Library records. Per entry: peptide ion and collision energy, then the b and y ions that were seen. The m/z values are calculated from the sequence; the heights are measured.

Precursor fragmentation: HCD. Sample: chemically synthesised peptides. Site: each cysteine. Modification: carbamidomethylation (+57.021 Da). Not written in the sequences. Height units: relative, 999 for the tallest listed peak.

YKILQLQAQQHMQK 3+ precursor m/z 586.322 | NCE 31
- 136.075 | 525 [imm Y]
- 147.113 | 270 [y1+]
- 272.139 | 30 [y4++]
- 275.171 | 142 [y2+]
- 292.166 | 802 [b2+]
- 323.700 | 48 [b5++]
- 380.242 | 55 [b6++]
- 400.198 | 28 [y6++]
- 405.250 | 438 [b3+]
- 406.212 | 226 [y3+]
- 435.716 | 102 [y7++]
- 444.271 | 30 [b7++]
- 479.790 | 16 [b8++]
- 499.745 | 75 [y8++]
- 518.334 | 130 [b4+]
- 543.271 | 370 [y4+]
- 556.287 | 282 [y9++]
- 607.848 | 10 [b10++]
- 620.317 | 292 [y10++]
- 646.392 | 210 [b5+]
- 671.329 | 251 [y5+]
- 676.378 | 67 [b11++]
- 676.859 | 739 [y11++]
- 733.401 | 999 [y12++]
- 741.898 | 30 [b12++]
- 759.476 | 128 [b6+]
- 797.448 | 211 [y13++]
- 799.388 | 246 [y6+]
- 805.927 | 47 [b13++]
- 870.425 | 660 [y7+]
- 887.535 | 46 [b7+]
- 958.572 | 45 [b8+]
- 998.484 | 266 [y8+]
- 1086.631 | 21 [b9+]
- 1111.568 | 264 [y9+]
- 1214.689 | 22 [b10+]
- 1239.626 | 59 [y10+]
- 1352.710 | 16 [y11+]

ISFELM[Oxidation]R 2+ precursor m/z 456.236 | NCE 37
- 175.119 | 999 [y1+]
- 201.123 | 605 [b2+]
- 322.154 | 173 [y2+]
- 356.178 | 31 [y5++]
- 435.238 | 756 [y3+]
- 477.234 | 128 [b4+]
- 564.281 | 917 [y4+]
- 711.349 | 528 [y5+]
- 798.381 | 737 [y6+]

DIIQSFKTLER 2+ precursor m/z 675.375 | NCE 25
- 175.119 | 167 [y1+]
- 229.118 | 439 [b2+]
- 304.162 | 49 [y2+]
- 342.202 | 227 [b3+]
- 417.246 | 56 [y3+]
- 440.748 | 35 [y7++]
- 470.261 | 73 [b4+]
- 504.777 | 360 [y8++]
- 518.293 | 205 [y4+]
- 557.293 | 76 [b5+]
- 561.319 | 999 [y9++]
- 617.861 | 274 [y10++]
- 646.388 | 188 [y5+]
- 704.361 | 17 [b6+]
- 793.457 | 187 [y6+]
- 832.456 | 9 [b7+]
- 880.489 | 496 [y7+]
- 933.504 | 29 [b8+]
- 1008.547 | 418 [y8+]
- 1046.588 | 6 [b9+]
- 1121.631 | 131 [y9+]
- 1175.631 | 56 [b10+]